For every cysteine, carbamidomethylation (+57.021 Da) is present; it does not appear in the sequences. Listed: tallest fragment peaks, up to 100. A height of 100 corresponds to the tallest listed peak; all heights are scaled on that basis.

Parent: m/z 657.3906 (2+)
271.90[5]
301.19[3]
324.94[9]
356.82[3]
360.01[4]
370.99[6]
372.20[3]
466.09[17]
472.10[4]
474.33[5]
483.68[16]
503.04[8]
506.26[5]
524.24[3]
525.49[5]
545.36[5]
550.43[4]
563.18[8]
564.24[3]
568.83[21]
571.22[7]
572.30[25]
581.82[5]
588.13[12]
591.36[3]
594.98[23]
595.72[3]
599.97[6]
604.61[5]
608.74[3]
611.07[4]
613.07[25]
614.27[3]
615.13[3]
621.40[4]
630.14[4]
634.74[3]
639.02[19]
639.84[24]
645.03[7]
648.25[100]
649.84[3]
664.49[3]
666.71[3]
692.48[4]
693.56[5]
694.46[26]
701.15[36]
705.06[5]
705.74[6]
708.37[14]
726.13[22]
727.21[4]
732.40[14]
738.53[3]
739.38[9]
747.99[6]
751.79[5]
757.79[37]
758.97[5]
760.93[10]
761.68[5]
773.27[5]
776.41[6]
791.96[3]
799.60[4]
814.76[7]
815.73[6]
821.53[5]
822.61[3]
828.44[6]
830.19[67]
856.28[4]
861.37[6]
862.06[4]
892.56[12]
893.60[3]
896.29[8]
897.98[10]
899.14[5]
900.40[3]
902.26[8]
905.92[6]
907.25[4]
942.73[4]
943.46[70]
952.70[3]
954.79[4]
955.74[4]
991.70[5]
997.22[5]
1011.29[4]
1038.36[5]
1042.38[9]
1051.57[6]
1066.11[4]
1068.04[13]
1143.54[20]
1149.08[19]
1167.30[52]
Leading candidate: VATVLELNDLVK (99%)
Chemical formula: C59H104N14O19 | Calculated monoisotopic mass: 1312.7602 Da | Mass error: +4.9 ppm | Explained intensity: 48% | Cleavages seen: 7 of 11 | Protein: Large ribosomal subunit protein bL12 (rplL, A0A2T5IJF2) | Location: 14-25 | Protein's organism: Trichococcus patagoniensis | Measured neutral mass: 1312.767 Da
Explained peaks: 588.13 y5 | 701.15 y6 | 830.19 y7 | 943.46 y8 | 1042.38 y9 | 1143.54 y10 | 572.30 y10²⁺ | 271.90 b3 | 370.99 b4 | 613.07 b6 | 726.13 b7 | 1167.30 b11 | 466.09 b5-H2O | 594.98 b6-H2O | 708.37 b7-H2O | 648.25 parent-H2O²⁺ | 614.27 b6 iso1 | 727.21 b7 iso1

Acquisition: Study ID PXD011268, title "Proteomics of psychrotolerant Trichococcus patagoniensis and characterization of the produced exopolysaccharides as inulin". Origin (species): Trichococcus patagoniensis. Recorded for this sample: strain: DSM 18806T; material: cells; treatment: growth at 30 °C; extract: French press lysate, in-gel tryptic digest; fraction: gel slice c. Protease: trypsin. Fragment spectra were generated by CID and measured on LTQ Orbitrap. MS2 resolution: low (0.5 m/z tolerance).